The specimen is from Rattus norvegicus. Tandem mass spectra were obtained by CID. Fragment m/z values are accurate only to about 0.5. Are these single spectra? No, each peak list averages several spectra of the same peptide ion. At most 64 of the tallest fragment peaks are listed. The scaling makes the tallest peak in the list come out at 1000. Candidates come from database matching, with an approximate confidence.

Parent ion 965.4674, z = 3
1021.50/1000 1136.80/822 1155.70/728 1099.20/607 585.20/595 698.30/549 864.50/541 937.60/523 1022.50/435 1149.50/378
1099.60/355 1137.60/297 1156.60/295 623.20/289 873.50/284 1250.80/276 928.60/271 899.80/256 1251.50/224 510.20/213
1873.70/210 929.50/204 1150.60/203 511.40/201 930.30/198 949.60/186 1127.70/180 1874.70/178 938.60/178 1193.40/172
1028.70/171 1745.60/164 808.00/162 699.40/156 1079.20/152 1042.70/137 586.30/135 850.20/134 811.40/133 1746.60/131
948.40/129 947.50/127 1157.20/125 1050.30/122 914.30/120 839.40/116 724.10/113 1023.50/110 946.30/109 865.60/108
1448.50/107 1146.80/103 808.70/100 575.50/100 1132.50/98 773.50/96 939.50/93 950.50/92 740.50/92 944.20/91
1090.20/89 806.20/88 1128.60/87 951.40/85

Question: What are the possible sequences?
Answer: Q[Gln->pyro-Glu]SPVDIDTGTAQHDPSLQPLLIC[Carbamidomethyl]YDK, probability 99%

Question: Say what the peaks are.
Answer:
- 585.20: y4
- 698.30: y5 +I
- 811.40: y6 +L
- 1021.50: y8 +PL
- 1149.50: y9 +Q
- 575.50: y9++
- 724.10: y12++ +PSL
- 850.20: y14++ +HD
- 914.30: y15++ +Q
- 949.60: y16++ +A
- 1028.70: y18++ +GT
- 1079.20: y19++ +T
- 1136.80: y20++ +D
- 1193.40: y21++ +I
- 1250.80: y22++ +D
- 510.20: b5
- 623.20: b6 +I
- 839.40: b8 +DT
- 1448.50: b14
- 773.50: b15++ +P
- 873.50: b17++ +SL
- 1873.70: b18 +Q
- 937.60: b18++
- 1042.70: b20++ +PL
- 1099.20: b21++ +L
- 1155.70: b22++ +I
- 1132.50: y9-NH3
- 1127.70: y20-H2O++
- 808.00: b16-H2O++
- 864.50: b17-H2O++
- 1090.20: b21-H2O++
- 928.60: b18-H2O++ or y25+++
- 586.30: y4 iso1
- 699.40: y5 iso1
- 1022.50: y8 iso1
- 1150.60: y9 iso1
- 1874.70: b18 iso1